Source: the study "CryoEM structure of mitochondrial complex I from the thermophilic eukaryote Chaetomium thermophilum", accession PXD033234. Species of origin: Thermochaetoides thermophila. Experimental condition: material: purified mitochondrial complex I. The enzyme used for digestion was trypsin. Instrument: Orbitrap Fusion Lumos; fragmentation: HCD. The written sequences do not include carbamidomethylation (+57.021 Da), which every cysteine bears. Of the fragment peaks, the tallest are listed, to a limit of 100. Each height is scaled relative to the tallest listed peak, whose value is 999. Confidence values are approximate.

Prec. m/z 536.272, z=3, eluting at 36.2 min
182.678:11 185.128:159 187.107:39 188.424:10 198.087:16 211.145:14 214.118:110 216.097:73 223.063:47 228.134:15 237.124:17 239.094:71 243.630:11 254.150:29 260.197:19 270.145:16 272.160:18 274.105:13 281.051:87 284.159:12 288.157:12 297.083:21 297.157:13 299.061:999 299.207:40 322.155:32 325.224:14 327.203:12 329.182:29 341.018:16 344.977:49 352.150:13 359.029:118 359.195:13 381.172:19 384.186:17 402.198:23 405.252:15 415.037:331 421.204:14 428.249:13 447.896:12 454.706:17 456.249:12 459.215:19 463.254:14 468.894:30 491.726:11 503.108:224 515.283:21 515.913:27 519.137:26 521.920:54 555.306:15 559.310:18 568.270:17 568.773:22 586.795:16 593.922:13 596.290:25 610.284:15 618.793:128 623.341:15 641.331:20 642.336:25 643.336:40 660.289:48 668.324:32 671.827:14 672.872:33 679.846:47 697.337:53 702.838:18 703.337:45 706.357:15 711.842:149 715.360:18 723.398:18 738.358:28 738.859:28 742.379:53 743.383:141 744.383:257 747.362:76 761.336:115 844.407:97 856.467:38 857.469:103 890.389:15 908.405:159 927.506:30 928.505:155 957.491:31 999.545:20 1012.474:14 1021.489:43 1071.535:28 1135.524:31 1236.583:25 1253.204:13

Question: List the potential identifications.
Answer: LASVTNLFTSNHM(ox)R
Chance of being right: 99%

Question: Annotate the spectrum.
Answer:
- b2, 185.128
- b3-18, 254.150
- internal SVT-18, 270.145
- b3, 272.160
- internal SVT, 288.157
- y2, 322.155
- internal TNL, 329.182
- internal ASVT, 359.195
- y6^2, 381.172
- internal SVTN, 402.198
- y7^2, 454.706
- y3, 459.215
- y9^2, 568.270
- y9^2 isotope, 568.773
- y10-64^2, 586.795
- y5-64, 596.290
- y10-17^2, 610.284
- y10^2, 618.793
- b12^2, 643.336
- y5, 660.289
- y11^2, 668.324
- y12-64^2, 679.846
- y6-64, 697.337
- y12-18^2, 702.838
- y12-17^2, 703.337
- y12^2, 711.842
- y13-64^2, 715.360
- y13-18^2, 738.358
- y13-18^2 isotope, 738.859
- y13^2, 747.362
- y6, 761.336
- y7-64, 844.407
- y7-18, 890.389
- y7, 908.405
- y8-64, 957.491
- y8, 1021.489
- y9-64, 1071.535
- y9, 1135.524
- y10, 1236.583
Probable co-eluting peptide: AAAITSYMIK (2+, m/z 534.79): b3 214.118, y2 260.197, b4 327.203, b5 428.249, b6 515.283, y5 641.331, y6 742.379